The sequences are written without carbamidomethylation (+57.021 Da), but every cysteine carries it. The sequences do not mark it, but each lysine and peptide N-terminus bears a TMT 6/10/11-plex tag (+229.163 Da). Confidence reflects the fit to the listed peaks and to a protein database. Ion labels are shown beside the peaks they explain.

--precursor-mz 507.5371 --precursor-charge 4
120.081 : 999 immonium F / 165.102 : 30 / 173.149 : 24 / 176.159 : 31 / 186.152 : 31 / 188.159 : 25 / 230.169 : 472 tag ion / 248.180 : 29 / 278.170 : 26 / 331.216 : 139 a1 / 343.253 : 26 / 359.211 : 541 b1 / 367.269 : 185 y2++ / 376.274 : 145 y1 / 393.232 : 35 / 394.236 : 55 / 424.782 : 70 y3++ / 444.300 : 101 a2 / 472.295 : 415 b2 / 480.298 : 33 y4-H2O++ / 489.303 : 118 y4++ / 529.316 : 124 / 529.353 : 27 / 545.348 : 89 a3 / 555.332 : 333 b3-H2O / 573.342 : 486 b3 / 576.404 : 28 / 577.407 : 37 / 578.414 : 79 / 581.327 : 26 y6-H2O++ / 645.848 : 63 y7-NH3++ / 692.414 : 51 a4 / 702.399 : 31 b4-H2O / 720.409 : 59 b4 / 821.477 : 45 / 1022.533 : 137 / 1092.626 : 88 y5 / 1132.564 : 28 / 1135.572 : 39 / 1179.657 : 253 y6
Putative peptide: ELTFQSDEDKK [99%]
Calculated monoisotopic mass: 2026.1191 Da; Error: +0.1 ppm; Bonds covered: 10 of 10

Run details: Sample details: organism: Eulimnogammarus verrucosus; material: whole body; setting: lake littoral, field collected. Proteolytic enzyme: trypsin. Mass spectrometer: Q Exactive HF. Charge deconvolution was applied to those fragments whose charge was readable.